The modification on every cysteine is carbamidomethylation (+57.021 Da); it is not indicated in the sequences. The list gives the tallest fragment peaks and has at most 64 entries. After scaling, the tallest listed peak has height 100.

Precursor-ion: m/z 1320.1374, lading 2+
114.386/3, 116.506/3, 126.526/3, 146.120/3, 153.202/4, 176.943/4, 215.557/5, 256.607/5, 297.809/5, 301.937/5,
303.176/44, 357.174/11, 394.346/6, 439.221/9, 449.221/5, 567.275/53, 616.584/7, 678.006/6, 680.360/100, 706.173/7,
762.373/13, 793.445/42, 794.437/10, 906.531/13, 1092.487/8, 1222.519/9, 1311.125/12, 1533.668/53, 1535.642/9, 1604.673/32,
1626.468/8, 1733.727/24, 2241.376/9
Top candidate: [-17.0265]-QVLDQLLLEAPDVSEEDKSEDQR (fairly confident)
Molecular formula: C111H179N29O45
Calculated monoisotopic mass: 2638.2610 Da
Mass error: -0.3 ppm
Source protein: Alpha-protein kinase 1 (ALPK1, Q96QP1)
Taxon: Homo sapiens
Peak annotations:
- y2, 303.176
- int LDQ, 357.174
- b4, 439.221
- b5, 567.275
- b6, 680.360
- y6, 762.373
- b7, 793.445
- b8, 906.531
- y10, 1222.519
- precursor-H2O^2, 1311.125
- y13, 1533.668
- y14, 1604.673
- y15, 1733.727

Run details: The sample under study is from Homo sapiens. The peptides result from digestion with trypsin. MS/MS fragmentation: HCD.